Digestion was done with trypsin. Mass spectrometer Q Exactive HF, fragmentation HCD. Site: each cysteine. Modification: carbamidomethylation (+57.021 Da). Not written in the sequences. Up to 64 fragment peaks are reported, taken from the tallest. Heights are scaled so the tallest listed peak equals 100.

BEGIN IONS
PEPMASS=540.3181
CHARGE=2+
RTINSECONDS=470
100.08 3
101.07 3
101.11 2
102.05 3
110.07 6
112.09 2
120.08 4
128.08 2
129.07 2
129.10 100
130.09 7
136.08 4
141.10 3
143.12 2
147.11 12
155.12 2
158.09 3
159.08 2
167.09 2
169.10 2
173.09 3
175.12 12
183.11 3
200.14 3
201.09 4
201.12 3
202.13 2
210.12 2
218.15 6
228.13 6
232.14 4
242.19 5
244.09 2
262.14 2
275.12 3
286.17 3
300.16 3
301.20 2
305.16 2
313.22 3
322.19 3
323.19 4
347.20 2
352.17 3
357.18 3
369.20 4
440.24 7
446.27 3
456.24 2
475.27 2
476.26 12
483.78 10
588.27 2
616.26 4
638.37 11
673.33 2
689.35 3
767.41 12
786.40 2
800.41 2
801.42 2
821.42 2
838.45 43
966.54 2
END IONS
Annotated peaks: [(175.12, "y1 +R"), (232.14, "y2 +G"), (369.20, "y3 +H"), (440.24, "y4 +A"), (638.37, "y6 +VV"), (767.41, "y7 +E"), (838.45, "y8 +A"), (966.54, "y9 +K"), (483.78, "y9++"), (242.19, "b2 +IK"), (313.22, "b3 +A"), (158.09, "y1-NH3"), (352.17, "y3-NH3"), (821.42, "y8-NH3"), (300.16, "internal AEV"), (101.11, "immonium K"), (102.05, "immonium E"), (110.07, "immonium H"), (112.09, "immonium R-NH3")]
Leading candidate: IKAEVVAHGR
Certainty: 99%
Modifications: none
Formula: C47H82N16O13
Precursor mass error: -2.8 ppm
Share of listed intensity explained: 37%
Precursor neutral mass: 1078.622 Da